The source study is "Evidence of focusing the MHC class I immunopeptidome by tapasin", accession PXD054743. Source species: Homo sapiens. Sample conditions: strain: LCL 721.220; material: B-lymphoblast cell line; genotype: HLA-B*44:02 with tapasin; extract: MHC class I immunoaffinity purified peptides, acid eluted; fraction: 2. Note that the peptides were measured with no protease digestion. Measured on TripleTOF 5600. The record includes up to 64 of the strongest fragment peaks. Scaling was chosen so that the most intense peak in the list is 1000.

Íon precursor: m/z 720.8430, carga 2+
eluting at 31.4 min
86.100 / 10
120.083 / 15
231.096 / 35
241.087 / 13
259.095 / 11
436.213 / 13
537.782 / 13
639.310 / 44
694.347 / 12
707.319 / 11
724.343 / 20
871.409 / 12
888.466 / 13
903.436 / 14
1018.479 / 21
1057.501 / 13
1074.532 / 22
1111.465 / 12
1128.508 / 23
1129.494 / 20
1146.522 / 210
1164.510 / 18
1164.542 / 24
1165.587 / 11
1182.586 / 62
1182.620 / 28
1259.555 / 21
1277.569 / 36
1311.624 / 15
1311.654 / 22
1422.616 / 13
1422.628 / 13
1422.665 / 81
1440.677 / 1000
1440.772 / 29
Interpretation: EEFGQRRQDLY (very strong, 99%)
Mods: none
Formula: C62H93N19O21
Precursor error: -5.5 ppm
Cleavages seen: 5 of 10
Taxon: Homo sapiens
Order not fixed by the main ion series: F3-R6, Q8-D9, L10-Y11
Ions assigned:
mz,ion
120.083,F immonium
231.096,a2
259.095,b2
694.347,y5
903.436,b7
1128.508,b9-18
1129.494,b9-17
1146.522,b9
1165.587,y9-17
1182.586,y9
1311.654,y10
1440.677,parent